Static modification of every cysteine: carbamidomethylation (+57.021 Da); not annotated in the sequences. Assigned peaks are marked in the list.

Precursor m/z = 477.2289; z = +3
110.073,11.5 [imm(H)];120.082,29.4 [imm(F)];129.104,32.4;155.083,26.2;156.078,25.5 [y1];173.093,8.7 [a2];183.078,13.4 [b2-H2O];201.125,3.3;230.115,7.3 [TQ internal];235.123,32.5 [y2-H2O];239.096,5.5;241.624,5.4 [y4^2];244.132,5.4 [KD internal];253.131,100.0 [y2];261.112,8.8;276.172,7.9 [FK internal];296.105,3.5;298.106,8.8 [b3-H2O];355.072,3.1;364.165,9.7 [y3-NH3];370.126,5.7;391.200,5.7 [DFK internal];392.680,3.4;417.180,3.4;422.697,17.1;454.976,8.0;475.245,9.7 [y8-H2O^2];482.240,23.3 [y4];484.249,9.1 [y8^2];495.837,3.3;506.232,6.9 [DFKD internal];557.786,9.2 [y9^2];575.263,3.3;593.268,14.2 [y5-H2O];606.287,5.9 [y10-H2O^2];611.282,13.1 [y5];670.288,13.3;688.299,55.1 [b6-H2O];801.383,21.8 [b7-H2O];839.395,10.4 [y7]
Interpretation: EADFKDLETQPH (prob. 0.99)
Molecular formula: C62H92N16O23
Monoisotopic mass: 1428.6521 Da
Error: +8.9 ppm
Taxon: Homo sapiens
Order not fixed by the main ion series: E1-D3, D6-L7, T9-Q10

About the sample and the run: Organism: Homo sapiens. Fragmentation = HCD.